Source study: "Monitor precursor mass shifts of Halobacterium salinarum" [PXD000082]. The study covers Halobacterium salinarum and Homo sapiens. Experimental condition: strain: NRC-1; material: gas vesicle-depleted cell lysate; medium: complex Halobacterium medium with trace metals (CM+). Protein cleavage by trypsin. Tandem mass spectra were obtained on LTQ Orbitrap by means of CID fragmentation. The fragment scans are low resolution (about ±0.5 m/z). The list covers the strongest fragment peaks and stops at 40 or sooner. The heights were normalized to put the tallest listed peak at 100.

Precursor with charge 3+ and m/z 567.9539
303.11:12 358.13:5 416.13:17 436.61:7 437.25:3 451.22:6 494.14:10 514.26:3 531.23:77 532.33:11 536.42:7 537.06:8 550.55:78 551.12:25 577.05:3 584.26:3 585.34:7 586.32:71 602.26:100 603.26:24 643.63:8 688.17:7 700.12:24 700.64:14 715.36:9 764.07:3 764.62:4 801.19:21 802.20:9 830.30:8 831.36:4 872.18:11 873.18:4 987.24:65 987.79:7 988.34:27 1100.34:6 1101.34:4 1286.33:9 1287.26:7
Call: VPNDDFIADIADIQR - 0.99
Modified residues: none
Chemical formula: C74H116N20O26
Mass error: +1.7 ppm
Intensity explained: 85%
Bonds covered: 8 of 14
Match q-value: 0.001
Protein: Pyridoxal phosphate-dependent aminotransferase (VNG_1524C, Q9HPQ4)
Position in protein: 250-264
Protein's organism: Halobacterium salinarum
Order not fixed by the main ion series: V1-F6, Q14-R15
Fragment ions:
303.11 → y2+
358.13 → y6++
416.13 → y3+
436.61 → b8++
451.22 → y8++
494.14 → b9++
514.26 → y4-NH3+
531.23 → y4+
532.33 → y4+ M+1
550.55 → b10++
584.26 → y5-H2O+
586.32 → b11++
602.26 → y5+
603.26 → y5+ M+1
643.63 → b12++
688.17 → b6+
700.12 → b13++
715.36 → y6+
801.19 → b7+
802.20 → b7+ M+1
830.30 → y7+
831.36 → y7+ M+1
872.18 → b8+
873.18 → b8+ M+1
987.24 → b9+
1100.34 → b10+
1101.34 → b10+ M+1
1286.33 → b12+
1287.26 → b12+ M+1